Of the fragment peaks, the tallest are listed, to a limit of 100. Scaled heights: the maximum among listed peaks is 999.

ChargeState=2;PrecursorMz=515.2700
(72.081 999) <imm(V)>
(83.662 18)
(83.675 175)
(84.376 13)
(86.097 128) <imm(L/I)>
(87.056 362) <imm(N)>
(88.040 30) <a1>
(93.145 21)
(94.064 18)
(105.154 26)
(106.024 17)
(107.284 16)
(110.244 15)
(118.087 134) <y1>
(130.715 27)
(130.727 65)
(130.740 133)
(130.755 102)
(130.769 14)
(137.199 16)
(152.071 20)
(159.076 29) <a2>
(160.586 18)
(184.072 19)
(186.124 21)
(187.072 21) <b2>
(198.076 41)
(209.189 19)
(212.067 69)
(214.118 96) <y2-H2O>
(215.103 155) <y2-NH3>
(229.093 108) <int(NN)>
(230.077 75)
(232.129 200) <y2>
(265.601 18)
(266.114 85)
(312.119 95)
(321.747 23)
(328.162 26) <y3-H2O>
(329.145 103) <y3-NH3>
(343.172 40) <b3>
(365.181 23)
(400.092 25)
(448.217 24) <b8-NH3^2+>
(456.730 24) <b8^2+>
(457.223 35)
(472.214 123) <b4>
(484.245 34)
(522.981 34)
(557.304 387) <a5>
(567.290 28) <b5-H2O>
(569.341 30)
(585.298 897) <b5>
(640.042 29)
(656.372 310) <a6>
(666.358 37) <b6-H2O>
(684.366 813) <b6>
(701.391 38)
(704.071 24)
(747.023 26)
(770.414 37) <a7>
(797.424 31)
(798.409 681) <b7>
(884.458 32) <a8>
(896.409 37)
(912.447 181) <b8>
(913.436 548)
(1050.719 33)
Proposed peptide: DAREIVNNV (almost certain, 99%)
Mods: none
Chemical formula: C42H72N14O16
Calculated mass: 1028.5251 Da
Mass error: +0.4 ppm
Matched intensity: 74%
Protein: DNA topoisomerase 2-beta (TOP2B, Q02880)
Position in protein: 889-897
Observed mass: 1028.525 Da
Stretches of unproven order: D1-A2

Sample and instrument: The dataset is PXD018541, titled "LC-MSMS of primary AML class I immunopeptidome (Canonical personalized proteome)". Sample: Homo sapiens. The sample: material: leukemic blasts; clinical group: acute myeloid leukemia; extract: MHC class I peptides. The analysis was done without digesting the sample with a protease. Acquisition instrument: Q Exactive HF.